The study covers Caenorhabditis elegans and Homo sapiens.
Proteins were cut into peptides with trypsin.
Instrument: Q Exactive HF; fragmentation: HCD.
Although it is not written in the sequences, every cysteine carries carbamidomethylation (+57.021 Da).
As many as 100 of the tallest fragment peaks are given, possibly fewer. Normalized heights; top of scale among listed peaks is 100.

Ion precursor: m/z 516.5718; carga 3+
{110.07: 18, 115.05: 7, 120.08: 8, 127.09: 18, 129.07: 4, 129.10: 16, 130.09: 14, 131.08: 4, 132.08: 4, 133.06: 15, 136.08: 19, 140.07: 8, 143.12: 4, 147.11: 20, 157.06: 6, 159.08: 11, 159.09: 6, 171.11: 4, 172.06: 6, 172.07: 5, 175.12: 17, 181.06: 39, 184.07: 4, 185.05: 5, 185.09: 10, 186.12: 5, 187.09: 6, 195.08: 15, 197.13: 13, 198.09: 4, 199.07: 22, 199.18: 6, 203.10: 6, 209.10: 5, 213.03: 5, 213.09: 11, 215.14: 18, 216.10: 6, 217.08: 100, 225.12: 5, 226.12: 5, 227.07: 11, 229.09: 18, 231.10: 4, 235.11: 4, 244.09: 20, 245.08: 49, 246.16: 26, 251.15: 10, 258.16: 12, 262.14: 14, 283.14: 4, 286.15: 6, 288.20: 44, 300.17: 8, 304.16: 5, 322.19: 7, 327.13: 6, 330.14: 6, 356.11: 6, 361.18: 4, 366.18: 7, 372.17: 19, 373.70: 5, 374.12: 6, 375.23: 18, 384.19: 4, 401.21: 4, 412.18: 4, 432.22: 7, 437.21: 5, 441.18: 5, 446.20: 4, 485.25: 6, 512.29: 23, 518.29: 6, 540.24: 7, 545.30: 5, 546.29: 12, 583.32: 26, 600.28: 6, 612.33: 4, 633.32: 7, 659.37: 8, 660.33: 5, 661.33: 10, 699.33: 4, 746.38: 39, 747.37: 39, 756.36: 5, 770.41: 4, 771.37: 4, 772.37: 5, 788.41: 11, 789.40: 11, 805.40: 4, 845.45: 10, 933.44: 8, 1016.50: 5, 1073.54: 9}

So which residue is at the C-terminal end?
Lysine, written K.

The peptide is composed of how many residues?
14 amino acid residues.

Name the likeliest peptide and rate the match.
DEETGGNVYAHLDK
ID confidence: firm, 99%

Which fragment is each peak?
{"Imm-H": 110.07, "y1-18": 129.10, "y1-17": 130.09, "Imm-Y": 136.08, "y1": 147.11, "internal TGG-18": 198.09, "internal TGG": 216.10, "a2": 217.08, "b2-18": 227.07, "internal GGN": 229.09, "b2": 245.08, "y2": 262.14, "internal AHL": 322.19, "internal TGGN": 330.14, "b3-18": 356.11, "internal HLD": 366.18, "internal YAH": 372.17, "y6^2": 373.70, "b3": 374.12, "y3": 375.23, "internal AHLD": 437.21, "internal YAHL": 485.25, "y4": 512.29, "y5": 583.32, "y6": 746.38, "y7": 845.45, "y9": 1016.50, "y10": 1073.54}

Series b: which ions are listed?
b2 and b3.

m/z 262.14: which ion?
It is y2 at m/z 262.14: the last 2 residues (DK), charge 1+.

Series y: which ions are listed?
y1, y2, y3, y4, y5, y6, y7, y9 and y10.

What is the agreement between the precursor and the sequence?
From the calculated m/z, 516.5706, an error of +2.3 ppm follows.